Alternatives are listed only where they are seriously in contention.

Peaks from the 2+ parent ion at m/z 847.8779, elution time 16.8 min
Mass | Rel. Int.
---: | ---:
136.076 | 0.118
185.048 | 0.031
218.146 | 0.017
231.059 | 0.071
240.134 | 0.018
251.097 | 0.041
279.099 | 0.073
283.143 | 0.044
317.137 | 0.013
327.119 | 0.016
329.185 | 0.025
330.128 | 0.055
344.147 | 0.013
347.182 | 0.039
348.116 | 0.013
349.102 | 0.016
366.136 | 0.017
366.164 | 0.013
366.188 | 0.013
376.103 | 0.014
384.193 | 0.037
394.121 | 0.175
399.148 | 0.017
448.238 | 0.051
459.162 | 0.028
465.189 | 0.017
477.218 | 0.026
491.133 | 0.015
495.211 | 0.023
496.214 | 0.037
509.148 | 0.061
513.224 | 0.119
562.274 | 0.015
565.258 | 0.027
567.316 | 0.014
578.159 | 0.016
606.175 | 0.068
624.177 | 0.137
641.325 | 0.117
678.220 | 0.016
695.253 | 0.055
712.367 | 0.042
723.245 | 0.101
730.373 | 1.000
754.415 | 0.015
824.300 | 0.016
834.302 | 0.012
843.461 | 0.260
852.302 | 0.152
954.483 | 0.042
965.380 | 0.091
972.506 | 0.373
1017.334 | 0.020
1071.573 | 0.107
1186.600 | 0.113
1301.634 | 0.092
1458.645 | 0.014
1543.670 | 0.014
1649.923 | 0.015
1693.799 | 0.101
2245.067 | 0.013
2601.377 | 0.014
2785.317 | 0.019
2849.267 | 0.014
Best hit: DDYDDVEIPANTEKA (0.99)
Modified residues: none
Molecular formula: C71H107N17O31
Theoretical neutral mass: 1693.7319 Da
Error: +5.5 ppm
Intensity explained: 85%
Bond coverage: 11 of 14
Organism: Homo sapiens
Neutral mass: 1693.741 Da
Order not fixed by the main ion series: P9-A10, K14-A15
Annotated peaks: {"immonium Y": 136.076, "y2": 218.146, "b2": 231.059, "int. DY": 279.099, "int. PAN": 283.143, "y3-H2O": 329.185, "int. DDV": 330.128, "int. DVE": 344.147, "y3": 347.182, "a3": 366.136, "b3-H2O": 376.103, "int. PANT": 384.193, "b3": 394.121, "y4": 448.238, "b4-H2O": 491.133, "b4": 509.148, "int. PANTE": 513.224, "y5": 562.274, "b5-H2O": 606.175, "b5": 624.177, "int. PANTEK": 641.325, "a6": 695.253, "y7-H2O": 712.367, "b6": 723.245, "y7": 730.373, "a7": 824.300, "b7-H2O": 834.302, "y8": 843.461, "b7": 852.302, "y9-H2O": 954.483, "b8": 965.380, "y9": 972.506, "y10": 1071.573, "y11": 1186.600, "y12": 1301.634}

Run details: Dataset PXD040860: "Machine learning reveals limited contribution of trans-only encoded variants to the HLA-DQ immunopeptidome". Sample species: Homo sapiens. The sample: run type: fraction series; strain: IHW09031; material: HLA-homozygous B lymphoblastoid cells; medium: RPMI with 15% fetal bovine serum and sodium pyruvate; extract: HLA-DQ-bound peptides (SPVL3 antibody affinity eluate); fraction: RP-HPLC fraction 19. Enzyme field: none; sample not digested. Acquisition was done on TripleTOF 5600.